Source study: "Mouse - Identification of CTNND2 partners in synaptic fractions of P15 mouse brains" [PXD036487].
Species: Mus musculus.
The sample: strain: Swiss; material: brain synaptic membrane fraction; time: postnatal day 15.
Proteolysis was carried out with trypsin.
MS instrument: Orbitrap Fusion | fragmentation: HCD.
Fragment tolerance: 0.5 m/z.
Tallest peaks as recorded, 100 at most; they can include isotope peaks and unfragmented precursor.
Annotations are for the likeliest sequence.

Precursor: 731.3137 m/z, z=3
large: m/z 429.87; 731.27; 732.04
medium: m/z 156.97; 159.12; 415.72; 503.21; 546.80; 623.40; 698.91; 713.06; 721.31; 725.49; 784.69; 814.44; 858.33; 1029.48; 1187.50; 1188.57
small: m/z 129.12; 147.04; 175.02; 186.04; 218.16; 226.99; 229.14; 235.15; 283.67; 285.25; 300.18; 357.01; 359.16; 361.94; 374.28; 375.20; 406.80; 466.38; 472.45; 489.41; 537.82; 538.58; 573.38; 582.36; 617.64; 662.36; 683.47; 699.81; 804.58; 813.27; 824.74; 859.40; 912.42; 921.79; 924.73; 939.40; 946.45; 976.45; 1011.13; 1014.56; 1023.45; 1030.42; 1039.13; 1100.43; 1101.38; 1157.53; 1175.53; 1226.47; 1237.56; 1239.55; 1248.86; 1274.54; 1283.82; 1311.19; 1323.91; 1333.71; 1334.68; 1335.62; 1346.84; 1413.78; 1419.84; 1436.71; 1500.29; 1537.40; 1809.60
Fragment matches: y1 +K at 147.04; y6 at 623.40; y8 +CS at 813.27; y10 +SE at 1029.48; y11 +A at 1100.43; y12 +S at 1187.50; b7 at 721.31; b8 +H at 858.33; b8^2 at 429.87; b9^2 +F at 503.21; b10^2 +S at 546.80; b11^2 +A at 582.36; b18^2 at 921.79; b20^2 +GF at 1023.45; b10-H2O^2 at 537.82; b11-H2O^2 at 573.38; b18-H2O^2 at 912.42; b20-H2O^2 at 1014.56; precursor-H2O^3 at 725.49; b8 M+1 at 859.40; y10 M+1 at 1030.42; y11 M+1 at 1101.38; y12 M+1 at 1188.57
Putative IDs:
1. RSSTSSDHFSASECSSQGGFK	probable
Chemical formula: C88H134N28O36S; Theoretical neutral mass: 2190.9236 Da; Matched intensity: 40%; Backbone bonds with an ion: 9 of 20; Organism: Mus musculus; Observed mass: 2190.919 Da; Order not shown by the fragments: R1-D7, S12-E13, C14-S15, S16-G18, G19-F20